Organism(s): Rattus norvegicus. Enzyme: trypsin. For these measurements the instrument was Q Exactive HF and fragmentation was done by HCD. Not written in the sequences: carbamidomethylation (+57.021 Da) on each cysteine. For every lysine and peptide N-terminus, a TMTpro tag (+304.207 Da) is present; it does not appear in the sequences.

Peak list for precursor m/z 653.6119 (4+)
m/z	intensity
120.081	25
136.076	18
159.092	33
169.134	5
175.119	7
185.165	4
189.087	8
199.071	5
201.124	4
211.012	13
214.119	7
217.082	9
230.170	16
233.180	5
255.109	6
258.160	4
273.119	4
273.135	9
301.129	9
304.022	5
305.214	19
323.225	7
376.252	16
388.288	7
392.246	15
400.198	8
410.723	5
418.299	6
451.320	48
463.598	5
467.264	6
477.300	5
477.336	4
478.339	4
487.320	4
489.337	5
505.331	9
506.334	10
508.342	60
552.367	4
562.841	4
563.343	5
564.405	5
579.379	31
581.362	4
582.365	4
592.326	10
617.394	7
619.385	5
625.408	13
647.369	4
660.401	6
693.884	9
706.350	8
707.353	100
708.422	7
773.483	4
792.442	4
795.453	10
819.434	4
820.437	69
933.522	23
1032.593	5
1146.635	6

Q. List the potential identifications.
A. ATDDIIVNWVNGTLSEAGK (confidence 0.99)

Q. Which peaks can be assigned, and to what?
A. y1 at 451.320, y2 at 508.342, y3 at 579.379, y4 at 708.422, y5 at 795.453, b1 at 376.252, b2 at 477.300, b3 at 592.326, b4 at 707.353, b5 at 820.437, b6 at 933.522, b7 at 1032.593, b8 at 1146.635, a5 at 792.442, int. TD-CO at 189.087, int. TD-H2O at 199.071, int. LS at 201.124, int. VN at 214.119, int. TD at 217.082, int. NGT-H2O at 255.109, int. NGT at 273.119, int. NW-CO at 273.135, int. NW at 301.129, int. VNW at 400.198, immonium W at 159.092, cleaved tag at 305.214

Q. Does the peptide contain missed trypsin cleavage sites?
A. None present.